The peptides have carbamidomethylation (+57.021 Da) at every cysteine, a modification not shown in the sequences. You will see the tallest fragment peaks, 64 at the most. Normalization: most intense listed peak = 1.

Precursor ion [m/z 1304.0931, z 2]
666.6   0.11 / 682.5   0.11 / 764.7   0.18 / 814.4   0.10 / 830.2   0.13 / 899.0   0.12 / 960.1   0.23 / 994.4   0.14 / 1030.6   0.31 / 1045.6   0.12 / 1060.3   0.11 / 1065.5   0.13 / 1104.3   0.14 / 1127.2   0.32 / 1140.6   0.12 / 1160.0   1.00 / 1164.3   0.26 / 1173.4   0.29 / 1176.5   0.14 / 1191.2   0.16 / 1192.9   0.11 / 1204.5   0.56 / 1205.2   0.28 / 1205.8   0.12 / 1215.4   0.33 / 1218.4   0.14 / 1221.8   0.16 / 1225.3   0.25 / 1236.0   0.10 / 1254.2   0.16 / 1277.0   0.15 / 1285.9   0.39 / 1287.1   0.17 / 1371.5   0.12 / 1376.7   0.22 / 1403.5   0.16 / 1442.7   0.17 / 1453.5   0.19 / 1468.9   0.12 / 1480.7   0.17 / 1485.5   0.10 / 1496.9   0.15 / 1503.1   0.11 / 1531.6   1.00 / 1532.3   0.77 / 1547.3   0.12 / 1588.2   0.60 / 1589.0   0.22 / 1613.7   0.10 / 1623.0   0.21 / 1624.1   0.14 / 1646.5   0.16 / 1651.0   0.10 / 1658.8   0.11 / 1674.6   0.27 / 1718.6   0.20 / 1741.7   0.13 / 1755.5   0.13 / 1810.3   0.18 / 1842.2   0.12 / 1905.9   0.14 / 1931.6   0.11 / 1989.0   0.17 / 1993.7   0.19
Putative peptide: DMAPAAGDEVAVMINGAGATPPM(+15.99)ELY (speculative)
Interpreted peaks: a9 (830.2), y9 (994.4), y10 (1065.5), b12 (1127.2), b14 (1371.5), y14 (1480.7), b15 (1485.5), b17 (1613.7), y16 (1651.0), b19 (1741.7), y19 (1993.7)

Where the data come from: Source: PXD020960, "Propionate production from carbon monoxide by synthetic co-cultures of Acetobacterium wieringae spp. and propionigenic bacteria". The study's record names Acetobacterium wieringae and Anaerotignum neopropionicum DSM 3847. Experimental condition: strain: Acetobacterium wieringae strain JM + Anaerotignum neopropionicum DSM 3847; material: cell pellet; treatment: carbon monoxide with 20 mM acetate; medium: basal medium with 1 mM formate, 0.1 g/L yeast extract, 20 mM acetate, CO/N2/CO2 (50:30:20) headspace; time: day 15; extract: SDS lysate, in-gel trypsin digest; fraction: gel slice 2. Proteins were digested with trypsin. Peptides were fragmented with CID and the spectra were recorded on LTQ Orbitrap. The fragment scans are low resolution (about ±0.5 m/z).